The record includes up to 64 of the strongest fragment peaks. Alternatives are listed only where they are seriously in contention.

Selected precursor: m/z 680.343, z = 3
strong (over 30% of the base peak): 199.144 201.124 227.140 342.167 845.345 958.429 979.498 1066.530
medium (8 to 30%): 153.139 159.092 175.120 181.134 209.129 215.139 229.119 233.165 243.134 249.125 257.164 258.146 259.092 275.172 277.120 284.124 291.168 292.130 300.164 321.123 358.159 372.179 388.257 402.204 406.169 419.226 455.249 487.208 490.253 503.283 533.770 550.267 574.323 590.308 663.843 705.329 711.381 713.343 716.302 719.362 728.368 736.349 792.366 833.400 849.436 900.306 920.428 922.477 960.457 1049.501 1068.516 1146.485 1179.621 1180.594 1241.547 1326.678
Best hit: [Acetyl]-LADLEEFISGPNHADIQK, fairly high
Modified residues: acetylation on the N-terminus; Explained intensity: 64%; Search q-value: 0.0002; Protein match: Clathrin heavy chain (100233163, B7XFU6); Residues: 1189-1206; Organism: Bombyx mori; Measured neutral mass: 2038.007 Da; Residues the ladder does not order: L1-A2, P11-N12, Q17-K18
Marked peaks:
mz,ion
275.172,y2
388.257,y3
503.283,y4
574.323,y5
711.381,y6
922.477,y8
979.498,y9
490.253,y9²⁺
1066.530,y10
533.770,y10²⁺
1179.621,y11
590.308,y11²⁺
1326.678,y12
663.843,y12²⁺
728.368,y13²⁺
849.436,y15²⁺
227.140,b2
342.167,b3
455.249,b4
713.343,b6
257.164,y2-H2O
258.146,y2-NH3
1049.501,y10-NH3
719.362,y13-H2O²⁺
209.129,b2-H2O
199.144,a2
201.124,IS internal
215.139,LE-CO internal
229.119,DL internal
243.134,LE internal
249.125,EF-CO internal
259.092,EE internal
277.120,EF internal
358.159,DLE internal
372.179,LEE internal
487.208,DLEE internal

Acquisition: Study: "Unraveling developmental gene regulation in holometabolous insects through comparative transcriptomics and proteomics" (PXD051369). The analysed material came from Bombyx mori. The protease here was trypsin. The instrument was Orbitrap Exploris 480, and the fragmentation method was HCD.